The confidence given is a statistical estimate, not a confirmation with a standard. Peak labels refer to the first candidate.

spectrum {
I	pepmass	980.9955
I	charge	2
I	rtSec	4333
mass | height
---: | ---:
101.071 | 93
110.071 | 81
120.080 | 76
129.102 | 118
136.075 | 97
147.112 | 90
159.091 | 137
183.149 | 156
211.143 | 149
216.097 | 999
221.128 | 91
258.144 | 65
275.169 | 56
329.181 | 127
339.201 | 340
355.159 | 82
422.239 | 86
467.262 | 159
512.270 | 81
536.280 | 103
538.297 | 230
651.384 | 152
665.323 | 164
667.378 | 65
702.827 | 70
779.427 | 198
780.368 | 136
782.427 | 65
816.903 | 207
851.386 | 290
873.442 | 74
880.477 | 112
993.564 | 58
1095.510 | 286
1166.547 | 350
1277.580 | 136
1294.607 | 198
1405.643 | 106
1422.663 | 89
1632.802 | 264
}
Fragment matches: y1 +K at 147.112, y2 +Q at 275.169, y3 +F at 422.239, y4 +N at 536.280, y5 +E at 665.323, y7 +AD at 851.386, y9 +IM at 1095.510, y10 +A at 1166.547, y11 +Q at 1294.607, y12 +Q at 1422.663, y14 +PL at 1632.802, y14^2 at 816.903, y15^2 +I at 873.442, b2 +TN at 216.097, b3 +I at 329.181, b6 +PLQ at 667.378, y1-18 at 129.102, y2-17 at 258.144, y11-17 at 1277.580, y12-17 at 1405.643, y12-18^2 at 702.827, int IP-28 at 183.149, int IP at 211.143, int PLQ at 339.201, int PLQQ at 467.262, int PLQQA at 538.297, int PLQQAI at 651.384, imm. Q at 101.071, imm. F at 120.080
Matches:
- TNIPLQQAIMADENFQK (prob. 99%)
Modified residues: none
Molecular formula: C85H137N23O28S
Mass error: +2.1 ppm
Matched intensity: 82%
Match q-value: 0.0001
Organism: Vibrio cholerae

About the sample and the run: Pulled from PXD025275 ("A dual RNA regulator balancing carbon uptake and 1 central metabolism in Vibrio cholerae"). Sample source (organism): Vibrio cholerae O1 biovar El Tor str. N16961. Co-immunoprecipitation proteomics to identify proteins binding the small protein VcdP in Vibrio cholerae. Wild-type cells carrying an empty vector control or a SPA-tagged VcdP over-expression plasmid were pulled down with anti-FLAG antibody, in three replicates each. Recorded for this sample: material: cell lysate immunoprecipitate; genotype: wild type with SPA-tagged vcdP over-expression plasmid; treatment: anti-FLAG pull-down; medium: LB; time: mid-log phase. Enzyme: trypsin. The instrument in this experiment was Q Exactive Plus; ions were fragmented by HCD.